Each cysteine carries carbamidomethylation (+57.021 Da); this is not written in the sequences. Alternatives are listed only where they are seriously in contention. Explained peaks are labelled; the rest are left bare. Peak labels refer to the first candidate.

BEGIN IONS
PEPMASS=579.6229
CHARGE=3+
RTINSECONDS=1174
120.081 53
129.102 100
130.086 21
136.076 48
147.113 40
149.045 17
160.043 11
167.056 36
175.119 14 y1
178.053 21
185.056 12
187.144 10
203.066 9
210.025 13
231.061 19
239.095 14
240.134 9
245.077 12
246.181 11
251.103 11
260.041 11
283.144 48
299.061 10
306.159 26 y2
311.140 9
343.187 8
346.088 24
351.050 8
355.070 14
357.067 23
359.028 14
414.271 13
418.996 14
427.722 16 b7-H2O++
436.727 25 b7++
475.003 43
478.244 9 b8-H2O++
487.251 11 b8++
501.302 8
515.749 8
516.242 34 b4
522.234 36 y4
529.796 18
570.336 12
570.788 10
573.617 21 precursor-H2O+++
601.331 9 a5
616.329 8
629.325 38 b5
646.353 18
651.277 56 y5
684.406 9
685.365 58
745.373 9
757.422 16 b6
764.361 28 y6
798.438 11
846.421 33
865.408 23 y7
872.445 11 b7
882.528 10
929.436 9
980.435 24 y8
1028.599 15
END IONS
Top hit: TREELKDTLESEMR
Confidence: almost certain, 99%
Also possible: -
Molecular formula: C70H121N21O28S
Theoretical neutral mass: 1735.8411 Da
Error: +3.3 ppm
From protein: DnaJ homolog subfamily C member 13 (DNAJC13, O75165)
Location: 780-793
Protein's organism: Homo sapiens
Residues the ladder does not order: T1-E4, S11-E12
Likely interfering peptide: FYTEDSPGLK (2+, m/z 578.78): 147.11 y1, 311.14 b2, 414.27 y4, 501.30 y5, 616.33 y6, 745.37 y7, 846.42 y8

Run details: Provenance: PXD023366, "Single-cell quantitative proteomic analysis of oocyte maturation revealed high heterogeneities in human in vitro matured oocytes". The sample originates from Homo sapiens. The sample: material: oocyte (single cell); time: metaphase II; treatment: in vivo maturation. Enzyme used for proteolysis: trypsin. Data were collected with HCD fragmentation on Q Exactive HF.